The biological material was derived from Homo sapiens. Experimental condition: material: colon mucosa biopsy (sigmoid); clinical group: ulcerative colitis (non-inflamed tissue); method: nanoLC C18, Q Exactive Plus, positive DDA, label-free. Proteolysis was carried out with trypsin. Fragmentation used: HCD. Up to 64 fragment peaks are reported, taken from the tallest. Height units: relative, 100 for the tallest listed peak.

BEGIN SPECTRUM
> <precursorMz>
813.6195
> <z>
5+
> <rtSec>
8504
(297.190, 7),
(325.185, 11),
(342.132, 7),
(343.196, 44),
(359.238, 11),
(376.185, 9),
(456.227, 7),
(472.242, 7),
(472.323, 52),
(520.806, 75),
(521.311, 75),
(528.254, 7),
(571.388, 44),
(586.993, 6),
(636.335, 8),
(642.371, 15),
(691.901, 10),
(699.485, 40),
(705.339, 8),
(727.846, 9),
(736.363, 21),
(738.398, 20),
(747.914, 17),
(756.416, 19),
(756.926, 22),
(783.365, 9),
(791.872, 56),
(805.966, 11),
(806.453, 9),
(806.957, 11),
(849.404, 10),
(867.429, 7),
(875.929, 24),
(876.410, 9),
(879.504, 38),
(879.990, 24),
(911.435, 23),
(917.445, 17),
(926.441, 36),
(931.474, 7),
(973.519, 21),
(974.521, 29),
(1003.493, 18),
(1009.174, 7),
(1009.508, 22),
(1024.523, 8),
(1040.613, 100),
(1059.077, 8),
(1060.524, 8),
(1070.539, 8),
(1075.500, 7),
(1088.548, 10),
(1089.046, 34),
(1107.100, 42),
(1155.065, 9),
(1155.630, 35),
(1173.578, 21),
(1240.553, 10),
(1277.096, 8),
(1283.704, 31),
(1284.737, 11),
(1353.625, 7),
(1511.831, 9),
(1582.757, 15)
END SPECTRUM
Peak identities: y9 1040.61; y9++ isotope 521.31; y9++ 520.81; b12++ 791.87; y4 472.32; b3 343.20; y5 571.39; y20++ 1107.10; y6 699.49; y15++ 879.50; b15++ 926.44; y10 1155.63; b14++ 875.93; y17++ 973.52; y20+++ 738.40; y13++ 756.42; b17++ 1003.49; y13-NH3++ 747.91; b15-H2O++ 917.45; b12 1582.76; y11++ 642.37; b3-H2O 325.19; y3 359.24; y14++ 805.97; b19++ 1088.55; y12++ 691.90; internal FVE 376.19; b12-NH3++ 783.37; y13 1511.83; b11++ 727.85; b12+++ 528.25; internal PGLGM 456.23
Top candidate: TQLYDKQREEYQPATPGLGMFVEVKDPEDKVILAR, probability 0.99
Molecular formula: C181H287N47O57S
Calculated monoisotopic mass: 4063.0725 Da
Precursor mass error: -2.8 ppm
Backbone bonds with an ion: 19 of 34
Stretches of unproven order: T1-L3, Y4-Y11, P13-A14, P16-G17, P27-D29, L33-R35